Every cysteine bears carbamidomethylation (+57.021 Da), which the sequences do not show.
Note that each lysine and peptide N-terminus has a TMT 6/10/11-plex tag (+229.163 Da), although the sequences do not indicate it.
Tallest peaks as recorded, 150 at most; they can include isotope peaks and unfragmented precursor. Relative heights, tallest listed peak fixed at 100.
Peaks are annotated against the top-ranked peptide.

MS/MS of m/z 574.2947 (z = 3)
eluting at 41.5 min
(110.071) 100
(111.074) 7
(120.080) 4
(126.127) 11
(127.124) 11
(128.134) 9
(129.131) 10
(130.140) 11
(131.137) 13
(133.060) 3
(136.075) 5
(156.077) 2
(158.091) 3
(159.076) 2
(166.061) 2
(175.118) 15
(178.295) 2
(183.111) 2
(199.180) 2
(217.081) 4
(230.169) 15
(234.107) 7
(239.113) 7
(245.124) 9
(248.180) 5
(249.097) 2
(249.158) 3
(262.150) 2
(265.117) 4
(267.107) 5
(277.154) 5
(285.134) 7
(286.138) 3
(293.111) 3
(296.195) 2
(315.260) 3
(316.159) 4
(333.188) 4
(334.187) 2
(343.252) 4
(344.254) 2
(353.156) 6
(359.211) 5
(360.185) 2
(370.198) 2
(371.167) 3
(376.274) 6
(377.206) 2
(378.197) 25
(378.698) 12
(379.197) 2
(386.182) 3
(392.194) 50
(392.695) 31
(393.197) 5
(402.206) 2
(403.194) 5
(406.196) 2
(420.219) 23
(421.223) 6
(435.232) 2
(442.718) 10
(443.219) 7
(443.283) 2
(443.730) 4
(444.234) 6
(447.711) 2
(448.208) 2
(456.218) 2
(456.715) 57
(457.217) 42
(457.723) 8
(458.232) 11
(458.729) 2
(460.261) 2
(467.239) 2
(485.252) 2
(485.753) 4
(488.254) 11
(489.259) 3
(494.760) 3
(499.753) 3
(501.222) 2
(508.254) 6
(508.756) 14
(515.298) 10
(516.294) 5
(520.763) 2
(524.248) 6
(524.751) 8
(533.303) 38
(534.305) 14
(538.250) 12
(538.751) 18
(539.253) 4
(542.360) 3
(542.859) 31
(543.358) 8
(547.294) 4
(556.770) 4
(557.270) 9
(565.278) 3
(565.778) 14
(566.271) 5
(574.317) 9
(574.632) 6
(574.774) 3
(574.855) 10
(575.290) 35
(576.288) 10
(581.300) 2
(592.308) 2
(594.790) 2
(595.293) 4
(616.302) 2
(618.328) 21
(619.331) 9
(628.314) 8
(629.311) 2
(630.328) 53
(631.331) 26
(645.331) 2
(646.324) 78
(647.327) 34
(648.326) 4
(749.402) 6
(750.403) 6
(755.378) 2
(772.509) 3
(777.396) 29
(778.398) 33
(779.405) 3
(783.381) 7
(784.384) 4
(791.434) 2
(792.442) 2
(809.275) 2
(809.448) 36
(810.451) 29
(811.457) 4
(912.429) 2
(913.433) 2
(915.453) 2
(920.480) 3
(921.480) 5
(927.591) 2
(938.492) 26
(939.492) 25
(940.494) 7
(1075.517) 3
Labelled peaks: 175.12 [y(1) +R], 262.15 [y(2) +S], 333.19 [y(3) +A], 420.22 [y(4) +S], 533.30 [y(5) +L], 809.45 [y(7) +YL], 938.49 [y(8) +E], 359.21 [b(1) +E], 488.25 [b(2) +E], 646.32 [b(4) +SA], 783.38 [b(5) +H], 392.19 [b(5)^2], 912.43 [b(6) +E], 456.72 [b(6)^2], 538.25 [b(7)^2 +Y], 594.79 [b(8)^2 +L], 158.09 [y(1)-17], 245.12 [y(2)-17], 316.16 [y(3)-17], 402.21 [y(4)-18], 403.19 [y(4)-17], 791.43 [y(7)-18], 920.48 [y(8)-18], 565.28 [y(10)-17^2], 557.27 [b(3)-18], 628.31 [b(4)-18], 447.71 [b(6)-18^2], 460.26 [a(2)], 547.29 [a(3)], 618.33 [a(4)], 159.08 [int SA], 217.08 [int ES], 239.11 [int HE-28], 249.10 [int HE-18], 249.16 [int YL-28], 265.12 [int EY-28], 267.11 [int HE], 277.15 [int YL], 293.11 [int EY], 406.20 [int EYL], 110.07 [immonium H], 136.08 [immonium Y], 230.17 [intact tag], 126.13 [tag reporter], 127.12 [tag reporter], 128.13 [tag reporter], 129.13 [tag reporter], 130.14 [tag reporter], 131.14 [tag reporter], 111.07 [immonium H M+1], 392.70 [b(5)^2 M+1], 393.20 [b(5)^2 M+2], 421.22 [y(4) M+1], 457.22 [b(6)^2 M+1], 457.72 [b(6)^2 M+2], 489.26 [b(2) M+1], 534.31 [y(5) M+1], 619.33 [a(4) M+1], 629.31 [b(4)-18 M+1], 647.33 [b(4) M+1], 648.33 [b(4) M+2], 784.38 [b(5) M+1], 810.45 [y(7) M+1], 811.46 [y(7) M+2], 913.43 [b(6) M+1], 939.49 [y(8) M+1], 940.49 [y(8) M+2]
Peptide matches:
1. EESAHEYLLSASR, 99%
Precursor error: -0.5 ppm
Observed mass: 1719.862 Da

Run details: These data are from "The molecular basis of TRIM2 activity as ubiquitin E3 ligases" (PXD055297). Species listed for the study: Homo sapiens and Mus musculus. The sample: method: TMT isobaric labelling, high pH reversed-phase fractionation, nanoLC-MS/MS DDA; fraction: fraction 7. For digestion, trypsin was used. Fragmentation method: HCD.